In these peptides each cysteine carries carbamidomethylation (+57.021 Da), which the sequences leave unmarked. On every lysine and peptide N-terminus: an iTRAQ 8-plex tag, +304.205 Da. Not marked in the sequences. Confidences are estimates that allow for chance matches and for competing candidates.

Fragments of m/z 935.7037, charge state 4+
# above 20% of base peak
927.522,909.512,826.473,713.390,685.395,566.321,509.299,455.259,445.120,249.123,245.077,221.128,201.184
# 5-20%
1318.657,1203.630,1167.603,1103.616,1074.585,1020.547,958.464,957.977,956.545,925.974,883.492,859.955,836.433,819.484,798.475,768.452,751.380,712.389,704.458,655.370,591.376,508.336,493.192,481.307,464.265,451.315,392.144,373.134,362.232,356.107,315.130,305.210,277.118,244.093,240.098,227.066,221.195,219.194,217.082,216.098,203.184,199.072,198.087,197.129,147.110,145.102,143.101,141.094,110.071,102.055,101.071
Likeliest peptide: GFGFITFEDEQSVDQAVNM[Oxidation]HFHDIM[Oxidation]GK (99%)
PTMs: oxidation on M19 and oxidation on M25 | Elemental formula: C152[13C]14H247N41[15N]2O51S2 | Backbone bonds with an ion: 16 of 26 | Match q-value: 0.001 | Protein: DAZ associated protein 1 (Dazap1, A0A8I6ANV1) | Position in protein: 185-211 | Measured neutral mass: 3738.786 Da | Stretches of unproven order: E10-H20
Interpreted peaks: imm. Q 101.071, imm. E 102.055, imm. H 110.071, int QS-H2O 198.087, int QS 216.098, int ED-CO 217.082, int TF-CO 221.128, int ED-H2O 227.066, int DQ 244.093, int ED 245.077, int TF 249.123, int FE 277.118, whole tag 305.210, int DQA 315.130, b1 362.232, int DEQ 373.134, int FED 392.144, y1 451.315, a2 481.307, int TFED 493.192, y2 508.336, b2 509.299, b3 566.321, y3-CH4SO 591.376, y3 655.370, a4 685.395, y4-CH4SO 704.458, b4 713.390, y4 768.452, a5 798.475, y5-CH4SO 819.484, b5 826.473, y5 883.492, b6-H2O 909.512, b6 927.522, y6-CH4SO 956.545, y6 1020.547, b7 1074.585, y7-CH4SO 1103.616, y7 1167.603, b8 1203.630, b9 1318.657

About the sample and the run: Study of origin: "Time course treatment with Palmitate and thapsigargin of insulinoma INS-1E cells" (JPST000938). Material from Rattus rattus was analysed. Conditions of this sample: material: INS-1E insulinoma cells; strain: INS-1E. The protease used was trypsin. For these measurements the instrument was LTQ Orbitrap Velos and fragmentation was done by HCD.